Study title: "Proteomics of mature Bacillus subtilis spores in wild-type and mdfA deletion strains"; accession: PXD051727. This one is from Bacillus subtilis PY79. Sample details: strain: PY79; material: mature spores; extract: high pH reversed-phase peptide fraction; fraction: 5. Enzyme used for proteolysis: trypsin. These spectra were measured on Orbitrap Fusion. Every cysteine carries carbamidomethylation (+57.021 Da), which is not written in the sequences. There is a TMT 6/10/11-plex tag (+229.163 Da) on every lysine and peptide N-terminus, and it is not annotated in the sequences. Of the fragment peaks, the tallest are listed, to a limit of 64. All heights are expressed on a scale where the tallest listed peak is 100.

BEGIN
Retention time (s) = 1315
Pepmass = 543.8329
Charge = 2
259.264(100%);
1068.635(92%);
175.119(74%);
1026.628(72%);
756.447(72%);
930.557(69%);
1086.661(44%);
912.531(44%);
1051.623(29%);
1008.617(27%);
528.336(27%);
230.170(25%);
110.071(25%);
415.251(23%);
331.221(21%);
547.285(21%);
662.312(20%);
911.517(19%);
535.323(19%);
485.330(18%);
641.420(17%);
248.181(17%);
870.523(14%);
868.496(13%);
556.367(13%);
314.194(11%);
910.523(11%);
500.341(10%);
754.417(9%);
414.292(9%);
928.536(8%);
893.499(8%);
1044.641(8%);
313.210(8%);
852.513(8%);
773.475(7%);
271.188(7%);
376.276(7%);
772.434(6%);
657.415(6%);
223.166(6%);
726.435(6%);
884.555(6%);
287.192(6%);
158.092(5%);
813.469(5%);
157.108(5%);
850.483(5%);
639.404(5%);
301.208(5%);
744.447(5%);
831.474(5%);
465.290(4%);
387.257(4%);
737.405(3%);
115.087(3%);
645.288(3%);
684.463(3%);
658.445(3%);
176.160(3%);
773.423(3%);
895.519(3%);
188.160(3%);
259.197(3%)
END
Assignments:
* 175.119 = y1 +R
* 331.221 = y2 +R
* 287.192 = b1 +G
* 415.251 = b2 +Q
* 528.336 = b3 +I
* 641.420 = b4 +L
* 756.447 = b5 +D
* 157.108 = y1-18
* 158.092 = y1-17
* 313.210 = y2-18
* 314.194 = y2-17
* 895.519 = b6-17
* 259.197 = a1
* 387.257 = a2
* 500.341 = a3
* 535.323 = precursor-17^2
* 1086.661 = precursor
* 230.170 = intact tag
Leading candidate: GQILDRR (prob. 0.98)
Mods: only the fixed ones | Chemical formula: C43[13C]4H84N15[15N]O13 | Bonds covered: 6 of 6 | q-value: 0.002 | From protein: DNA-directed RNA polymerase subunit beta (rpoB, P37870) | Position in protein: 307-313